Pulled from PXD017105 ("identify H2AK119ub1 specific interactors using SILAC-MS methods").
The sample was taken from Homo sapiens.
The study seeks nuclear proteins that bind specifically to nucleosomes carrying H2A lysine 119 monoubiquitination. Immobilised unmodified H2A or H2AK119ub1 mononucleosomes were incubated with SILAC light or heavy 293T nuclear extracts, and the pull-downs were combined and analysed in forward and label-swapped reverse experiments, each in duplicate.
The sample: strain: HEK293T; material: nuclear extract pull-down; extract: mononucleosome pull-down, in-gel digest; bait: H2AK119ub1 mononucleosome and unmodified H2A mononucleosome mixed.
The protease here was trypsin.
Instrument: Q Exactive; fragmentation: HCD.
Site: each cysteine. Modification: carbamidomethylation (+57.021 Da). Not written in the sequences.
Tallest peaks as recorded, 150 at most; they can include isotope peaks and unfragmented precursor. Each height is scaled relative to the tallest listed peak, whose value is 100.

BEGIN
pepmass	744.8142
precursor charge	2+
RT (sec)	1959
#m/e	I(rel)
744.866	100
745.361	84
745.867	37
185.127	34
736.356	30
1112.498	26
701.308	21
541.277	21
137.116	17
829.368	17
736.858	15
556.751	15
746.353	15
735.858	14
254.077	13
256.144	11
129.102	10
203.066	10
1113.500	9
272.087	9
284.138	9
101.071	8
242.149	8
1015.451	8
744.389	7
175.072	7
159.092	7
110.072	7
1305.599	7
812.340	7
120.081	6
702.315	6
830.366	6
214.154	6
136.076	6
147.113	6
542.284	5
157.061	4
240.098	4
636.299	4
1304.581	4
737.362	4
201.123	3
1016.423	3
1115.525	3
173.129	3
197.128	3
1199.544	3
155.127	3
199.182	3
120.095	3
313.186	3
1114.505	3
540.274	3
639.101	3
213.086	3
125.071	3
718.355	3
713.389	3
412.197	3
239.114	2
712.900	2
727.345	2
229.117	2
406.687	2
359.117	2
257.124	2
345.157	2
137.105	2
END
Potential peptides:
* DSSSPWQCPVCR[+10.0083]	near certain
Mass error: -1.5 ppm
Protein match: Zinc finger MYND domain-containing protein 11 (ZMYND11, Q15326)
Protein's organism: Homo sapiens
Measured neutral mass: 1487.614 Da
Stretches of unproven order: D1-S2, P9-V10
Fragment matches: y1 = 185.13, y8 = 1112.50, y5 = 701.31, y4 = 541.28, y6 = 829.37, y8²⁺ = 556.75, internal-PW-CO = 256.14, b2 = 203.07, y8 M+1 = 1113.50, b3-H2O = 272.09, internal-PW = 284.14, immonium Q = 101.07, y7 = 1015.45, a2 = 175.07, immonium W = 159.09, y6-NH3 = 812.34, y5 M+1 = 702.32, y6 M+1 = 830.37, y4 M+1 = 542.28, internal-PV = 197.13, y8 M+2 = 1114.51, internal-PWQ = 412.20, b4-H2O = 359.12, y2 = 345.16